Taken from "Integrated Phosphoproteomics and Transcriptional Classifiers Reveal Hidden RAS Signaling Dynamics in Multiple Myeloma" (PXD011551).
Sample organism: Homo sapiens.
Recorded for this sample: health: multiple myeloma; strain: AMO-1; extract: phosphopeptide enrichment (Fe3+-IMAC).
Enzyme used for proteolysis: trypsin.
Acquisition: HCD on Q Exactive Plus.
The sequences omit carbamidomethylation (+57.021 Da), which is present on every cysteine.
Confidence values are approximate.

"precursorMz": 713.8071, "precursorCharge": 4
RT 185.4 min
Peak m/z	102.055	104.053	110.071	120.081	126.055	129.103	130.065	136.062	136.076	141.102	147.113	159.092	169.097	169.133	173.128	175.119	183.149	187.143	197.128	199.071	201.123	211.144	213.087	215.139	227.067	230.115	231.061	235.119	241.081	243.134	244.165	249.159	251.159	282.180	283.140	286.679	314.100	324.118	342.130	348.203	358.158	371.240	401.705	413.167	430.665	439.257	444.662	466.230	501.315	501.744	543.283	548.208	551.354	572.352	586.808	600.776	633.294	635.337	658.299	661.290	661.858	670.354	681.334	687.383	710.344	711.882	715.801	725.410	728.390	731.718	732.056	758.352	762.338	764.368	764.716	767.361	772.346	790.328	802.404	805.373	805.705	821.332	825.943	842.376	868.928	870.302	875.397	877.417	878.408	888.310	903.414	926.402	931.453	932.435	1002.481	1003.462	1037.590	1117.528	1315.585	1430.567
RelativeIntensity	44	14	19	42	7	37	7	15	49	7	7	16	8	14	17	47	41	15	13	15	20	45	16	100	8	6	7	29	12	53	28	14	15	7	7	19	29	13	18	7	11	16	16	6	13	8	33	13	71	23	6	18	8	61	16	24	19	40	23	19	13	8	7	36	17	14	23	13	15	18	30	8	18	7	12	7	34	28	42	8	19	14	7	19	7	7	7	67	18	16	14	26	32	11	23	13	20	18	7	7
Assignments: y1 at 175.119, y4 at 501.315, y4 2+ at 251.159, y5 at 572.352, y5 2+ at 286.679, y6 at 687.383, y7 at 802.404, y7 2+ at 401.705, y8 at 931.453, y8 2+ at 466.230, y9 at 1002.481, y9 2+ at 501.744, y10 at 1117.528, y14 2+ at 821.332, y16 2+ at 926.402, b2 at 243.134, b3 at 358.158, b7 at 888.310, b7 2+ at 444.662, y6-NH3 at 670.354, y11-H3PO4 2+ at 600.776, y12-H3PO4 at 1315.585, y12-H3PO4 2+ at 658.299, y13-H3PO4 2+ at 715.801, y14-H3PO4 2+ at 772.346, y16-H3PO4 2+ at 877.417, b7-H3PO4 at 790.328, b7-H2O at 870.302, b8-H3PO4 at 903.414, a2 at 215.139, internal AP-CO at 141.102, internal AP at 169.097, internal IP-CO at 183.149, internal IP at 211.144, internal DD at 231.061, internal PH at 235.119, internal PHI at 348.203, internal PLID at 439.257, E immonium at 102.055, H immonium at 110.071
Candidate: IEDS(+79.97)EPHIPLIDDT(+79.97)DAEDDAPTKR
Est. probability: 99%
Modified residues: phosphorylation on S4 and phosphorylation on T14
Elemental formula: C113H180N30O52P2
Monoisotopic mass: 2851.1838 Da
Precursor mass error: +5.4 ppm
Bonds covered: 13 of 23
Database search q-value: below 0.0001
Protein's organism: Homo sapiens
Residues whose order the peaks leave open: I1-E2, S4-H7, P9-L10, I11-T14, P21-K23